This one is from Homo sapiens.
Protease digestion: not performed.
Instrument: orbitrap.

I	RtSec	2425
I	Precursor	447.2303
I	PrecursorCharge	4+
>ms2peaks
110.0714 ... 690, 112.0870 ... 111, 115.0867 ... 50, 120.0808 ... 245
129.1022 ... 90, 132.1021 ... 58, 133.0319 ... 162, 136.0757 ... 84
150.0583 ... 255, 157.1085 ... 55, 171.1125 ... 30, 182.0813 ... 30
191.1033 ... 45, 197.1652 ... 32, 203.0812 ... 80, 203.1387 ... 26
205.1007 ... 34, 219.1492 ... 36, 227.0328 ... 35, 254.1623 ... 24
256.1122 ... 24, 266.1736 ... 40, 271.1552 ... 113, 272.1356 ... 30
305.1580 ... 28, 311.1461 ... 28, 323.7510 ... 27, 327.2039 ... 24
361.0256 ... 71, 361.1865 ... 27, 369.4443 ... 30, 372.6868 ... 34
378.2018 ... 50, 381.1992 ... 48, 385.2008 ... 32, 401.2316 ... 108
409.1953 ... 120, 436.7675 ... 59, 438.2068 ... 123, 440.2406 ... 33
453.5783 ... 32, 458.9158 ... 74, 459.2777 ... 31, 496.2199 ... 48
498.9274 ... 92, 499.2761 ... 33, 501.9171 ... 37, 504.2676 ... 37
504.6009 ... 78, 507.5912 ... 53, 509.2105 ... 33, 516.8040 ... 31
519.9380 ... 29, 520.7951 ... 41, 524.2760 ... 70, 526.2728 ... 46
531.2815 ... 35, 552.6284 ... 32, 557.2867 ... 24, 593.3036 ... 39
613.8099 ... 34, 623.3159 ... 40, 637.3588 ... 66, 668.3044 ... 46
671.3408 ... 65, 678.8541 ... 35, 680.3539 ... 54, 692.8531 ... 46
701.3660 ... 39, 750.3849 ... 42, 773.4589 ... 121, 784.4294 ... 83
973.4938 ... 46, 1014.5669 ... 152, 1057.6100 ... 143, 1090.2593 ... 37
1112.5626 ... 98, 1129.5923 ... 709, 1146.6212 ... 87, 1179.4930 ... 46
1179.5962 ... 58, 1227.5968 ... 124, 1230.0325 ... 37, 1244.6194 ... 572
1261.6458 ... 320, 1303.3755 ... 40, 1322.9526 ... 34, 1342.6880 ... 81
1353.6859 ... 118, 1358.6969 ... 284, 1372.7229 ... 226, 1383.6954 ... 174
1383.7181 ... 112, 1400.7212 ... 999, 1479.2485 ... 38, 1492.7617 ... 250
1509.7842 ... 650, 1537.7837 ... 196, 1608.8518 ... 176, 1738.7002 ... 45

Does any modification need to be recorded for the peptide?
The answer is no.

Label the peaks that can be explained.
mz,ion
150.0583,y1 +M
254.1623,b2 +RP
385.2008,b3 +M
271.1552,b4++ +R
401.2316,b6++ +IF
1014.5669,b8 +VN
1129.5923,b9 +D
1244.6194,b10 +D
1400.7212,b11 +R
1537.7837,b12 +H
524.2760,b4-NH3
637.3588,b5-NH3
784.4294,b6-NH3
499.2761,b8-NH3++
1112.5626,b9-NH3
1227.5968,b10-NH3
613.8099,b10-H2O++
1383.6954,b11-NH3
1372.7229,a11
1509.7842,a12
272.1356,int(DR)
361.1865,int(FVN)
409.1953,int(DRH)
110.0714,immonium H
112.0870,immonium R-NH3
120.0808,immonium F

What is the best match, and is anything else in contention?
1) RPMRIFVNDDRHVM - firm, 99%

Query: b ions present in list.
b2, b3, b4, b6, b8, b9, b10, b11 and b12.